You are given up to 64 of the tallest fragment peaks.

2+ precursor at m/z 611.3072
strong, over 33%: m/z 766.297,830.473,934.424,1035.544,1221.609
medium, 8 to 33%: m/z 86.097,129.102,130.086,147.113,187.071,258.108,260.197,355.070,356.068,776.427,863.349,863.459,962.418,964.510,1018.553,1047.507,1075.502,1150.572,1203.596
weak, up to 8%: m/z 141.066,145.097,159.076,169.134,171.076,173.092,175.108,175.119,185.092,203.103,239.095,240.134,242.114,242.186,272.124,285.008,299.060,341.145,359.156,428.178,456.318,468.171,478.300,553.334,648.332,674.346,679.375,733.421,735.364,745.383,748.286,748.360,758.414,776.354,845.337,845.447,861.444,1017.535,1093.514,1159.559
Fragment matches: -
Ranking: unknown

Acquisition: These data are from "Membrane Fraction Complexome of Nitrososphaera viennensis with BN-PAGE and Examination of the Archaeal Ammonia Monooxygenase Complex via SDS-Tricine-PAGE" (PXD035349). Derived from Nitrososphaera viennensis EN76. Sample conditions: strain: EN76; material: membrane fraction; medium: freshwater medium with ammonium chloride and pyruvate; setting: continuous bioreactor culture; extract: n-dodecyl-beta-D-maltoside solubilised membrane proteins, gel bands. Proteins were cut into peptides with trypsin. Instrument for these spectra: Q Exactive HF. Charge deconvolution was applied to those fragments whose charge was readable.